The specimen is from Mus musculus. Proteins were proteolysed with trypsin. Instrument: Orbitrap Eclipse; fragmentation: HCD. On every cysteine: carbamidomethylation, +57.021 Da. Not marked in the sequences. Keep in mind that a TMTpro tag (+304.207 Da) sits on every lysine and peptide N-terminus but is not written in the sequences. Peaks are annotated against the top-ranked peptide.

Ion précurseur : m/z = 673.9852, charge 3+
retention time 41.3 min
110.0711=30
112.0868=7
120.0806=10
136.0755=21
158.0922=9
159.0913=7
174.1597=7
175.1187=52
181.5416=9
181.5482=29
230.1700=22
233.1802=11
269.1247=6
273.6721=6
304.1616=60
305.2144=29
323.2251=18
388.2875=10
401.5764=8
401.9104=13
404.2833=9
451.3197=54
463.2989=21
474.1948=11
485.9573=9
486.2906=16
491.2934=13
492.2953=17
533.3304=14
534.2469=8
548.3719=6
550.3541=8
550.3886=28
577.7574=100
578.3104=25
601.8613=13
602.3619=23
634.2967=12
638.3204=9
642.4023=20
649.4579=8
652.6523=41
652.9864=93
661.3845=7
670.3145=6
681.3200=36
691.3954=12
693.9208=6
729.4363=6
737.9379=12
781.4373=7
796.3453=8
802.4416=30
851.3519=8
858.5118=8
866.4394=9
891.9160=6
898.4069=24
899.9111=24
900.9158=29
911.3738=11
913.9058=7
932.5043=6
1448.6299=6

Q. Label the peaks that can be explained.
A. 175.1187 is y1 +R | 304.1616 is y2 +E | 534.2469 is y4 +TE | 681.3200 is y5 +F | 796.3453 is y6 +D | 911.3738 is y7 +D | 577.7574 is y9^2 +SR | 491.2934 is b1 +W | 866.4394 is b4 +M[Oxidation]ID | 670.3145 is b8^2 | 158.0922 is y1-NH3 | 802.4416 is b4-CH4SO | 463.2989 is a1 | 652.6523 is precursor-CH4SO^3 | 474.1948 is internal DSRD | 112.0868 is imm. R-NH3 | 120.0806 is imm. F | 159.0913 is imm. W | 305.2144 is intact tag | 652.9864 is precursor-CH4SO^3 13C

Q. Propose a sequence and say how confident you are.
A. WM[Oxidation]IDSRDDFTEER (99%)

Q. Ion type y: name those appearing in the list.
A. y1, y2, y4, y5, y6, y7 and y9.

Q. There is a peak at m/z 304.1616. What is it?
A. You are looking at y2 at m/z 304.1616, which corresponds to the last 2 residues (ER), charge 1+.

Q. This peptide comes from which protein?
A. Succinate dehydrogenase [ubiquinone] iron-sulfur subunit, mitochondrial (Sdhb, Q9CQA3), residues 220 to 232.